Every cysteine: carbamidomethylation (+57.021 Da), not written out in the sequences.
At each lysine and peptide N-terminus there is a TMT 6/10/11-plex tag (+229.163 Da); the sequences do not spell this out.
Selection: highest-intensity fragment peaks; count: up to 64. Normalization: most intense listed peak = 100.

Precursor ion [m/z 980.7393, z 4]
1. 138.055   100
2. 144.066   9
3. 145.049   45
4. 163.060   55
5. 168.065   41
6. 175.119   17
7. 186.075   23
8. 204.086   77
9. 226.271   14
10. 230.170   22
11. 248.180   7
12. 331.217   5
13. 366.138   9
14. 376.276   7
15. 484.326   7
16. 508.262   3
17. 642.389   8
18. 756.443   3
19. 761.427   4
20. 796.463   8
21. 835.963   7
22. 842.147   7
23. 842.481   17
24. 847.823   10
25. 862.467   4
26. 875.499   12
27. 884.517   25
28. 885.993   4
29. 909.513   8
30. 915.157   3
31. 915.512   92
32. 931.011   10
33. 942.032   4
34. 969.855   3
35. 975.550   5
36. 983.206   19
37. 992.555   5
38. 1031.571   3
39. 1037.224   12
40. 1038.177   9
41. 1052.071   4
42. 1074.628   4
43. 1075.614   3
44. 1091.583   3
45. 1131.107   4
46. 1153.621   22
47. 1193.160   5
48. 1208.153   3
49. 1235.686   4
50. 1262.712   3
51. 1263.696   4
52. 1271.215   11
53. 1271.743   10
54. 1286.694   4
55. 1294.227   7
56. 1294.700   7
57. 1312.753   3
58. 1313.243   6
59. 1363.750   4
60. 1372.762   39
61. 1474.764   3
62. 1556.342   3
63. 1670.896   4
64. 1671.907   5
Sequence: TN(+1378.48)ITLVCKPGDLESAPVLR
Match probability: 90%
Modified residues: an N-glycan of composition HexNAc2Hex6 on N2; Share of listed intensity explained: 65%; Backbone bonds with an ion: 10 of 18; Taxon: Homo sapiens; Measured neutral mass: 3918.928 Da; Order not fixed by the main ion series: N2-I3, L5-V6, P9-D11, L12-E13, S14-A15, P16-L18
Explained peaks: 175.12 y1, 484.33 y4, 642.39 y6, 884.52 y8, 1153.62 y11, 1670.90 y13, 835.96 y13(2+), 942.03 y15(2+), 992.56 y16(2+), 331.22 b1, 1031.57 b7, 138.06 HexNAc fragment oxonium, 144.07 HexNAc fragment oxonium, 168.07 HexNAc-2H2O oxonium, 186.08 HexNAc-H2O oxonium, 204.09 HexNAc oxonium, 366.14 HexHexNAc oxonium, 847.82 Y0(3+), 915.51 Y1(3+), 983.21 Y2(3+), 1037.22 Y3(3+), 1271.22 Y0(2+), 1372.76 Y1(2+), 230.17 tag ion, 1671.91 y13 13C

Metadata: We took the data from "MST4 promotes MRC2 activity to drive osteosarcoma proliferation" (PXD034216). Taxonomy: Homo sapiens. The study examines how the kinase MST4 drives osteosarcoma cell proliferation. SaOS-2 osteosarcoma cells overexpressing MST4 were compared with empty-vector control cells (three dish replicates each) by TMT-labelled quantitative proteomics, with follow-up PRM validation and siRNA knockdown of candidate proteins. The sample: strain: SaOS-2; material: osteosarcoma cells; tmt mix: MST4 overexpression and empty vector control, three replicates each. Proteolysis: trypsin. The peptide ions were fragmented by HCD; the mass spectrometer was Orbitrap Fusion.